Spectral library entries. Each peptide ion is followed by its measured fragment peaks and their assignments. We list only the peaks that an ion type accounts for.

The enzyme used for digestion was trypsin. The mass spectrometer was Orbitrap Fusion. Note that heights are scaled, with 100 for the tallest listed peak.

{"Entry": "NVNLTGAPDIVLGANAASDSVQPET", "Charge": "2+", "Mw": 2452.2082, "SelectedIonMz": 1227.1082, "mz_array": [186.123,199.107,209.090,213.086,214.118,227.102,228.133,231.097,249.107,328.152,346.160,441.245,456.209,457.198,474.218,525.272,542.293,652.341,653.327,670.350,995.516,1077.568,1094.581,1207.654,1208.652,1335.707,1359.621,1458.707,1520.787], "intensity_array": [2.8,15.8,2.1,4.2,4.6,41.3,2.4,15.3,9.5,18.6,100.0,4.8,18.0,4.2,12.1,2.6,4.3,7.4,14.4,19.9,7.2,4.4,6.3,4.1,4.3,4.1,4.6,3.0,2.8], "assignment": ["a2","int. PE-CO","int. PE-H2O","int. PD","b2","int. PE","int. NL","y2-H2O","y2","y3-H2O","y3","b4","y4-H2O","y4-NH3","y4","b5-NH3","b5","b7-H2O","b7-NH3","b7","b10","b11-NH3","b11","b12","b12+i","b14","y14","y15","b16"]}
Posterior probability: 0.99

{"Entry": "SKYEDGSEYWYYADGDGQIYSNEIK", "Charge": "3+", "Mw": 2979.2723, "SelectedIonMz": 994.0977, "mz_array": [159.091,260.196,508.242,530.224,590.312,753.376,866.458,896.353,1051.540,1059.429,1223.580,1245.487,1338.598,1408.560,1409.635], "intensity_array": [49.1,29.3,17.5,18.3,65.6,100.0,57.3,23.8,56.7,32.8,39.8,37.4,54.3,40.6,82.0], "assignment": ["Imm-W","y2","b4","b9²⁺","y5","y6","y7","b8","y9","b9","y11","b10","y12","b11","y13"]}
Posterior probability: 0.99

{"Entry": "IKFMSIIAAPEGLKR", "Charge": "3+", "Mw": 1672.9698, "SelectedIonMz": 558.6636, "mz_array": [143.117,157.133,171.112,173.128,175.118,185.128,199.180,201.123,227.101,227.173,237.166,242.186,251.123,279.117,303.215,304.165,314.207,348.136,350.211,366.148,385.729,389.251,421.249,473.319,477.787,479.232,520.969,534.333,577.848,602.362,607.326,643.365,699.414,702.396,716.902,720.410,770.452,780.948,833.490,841.488,904.528,954.571,975.563,1154.684], "intensity_array": [6.2,16.1,4.3,3.6,12.4,6.6,5.8,8.3,3.0,2.9,2.6,14.9,5.0,2.5,2.7,3.8,3.0,3.9,59.4,6.5,12.4,5.3,7.7,17.2,4.1,4.5,6.7,4.7,8.1,13.9,6.4,11.1,100.0,3.3,31.4,21.1,32.4,6.3,8.7,58.2,9.3,23.4,5.2,6.8], "assignment": ["int. GL-CO","int. IA-CO","int. GL","int. SI-CO","y1","int. IA","int. II-CO","int. SI","int. PE","int. II","y4²⁺","b2","int. FM-CO","int. FM","y2","b5²⁺","int. SII","int. FMS-H2O","y6²⁺","int. FMS","y7²⁺","b3","y8²⁺","y4","y9²⁺","int. FMSI","y14³⁺","y10²⁺","y11²⁺","y5","b5","y12²⁺","y6","b6-H2O","y13²⁺","b6","y7","y14²⁺","b7","y8","b8","y9","b9","y11"]}
Posterior probability: 0.99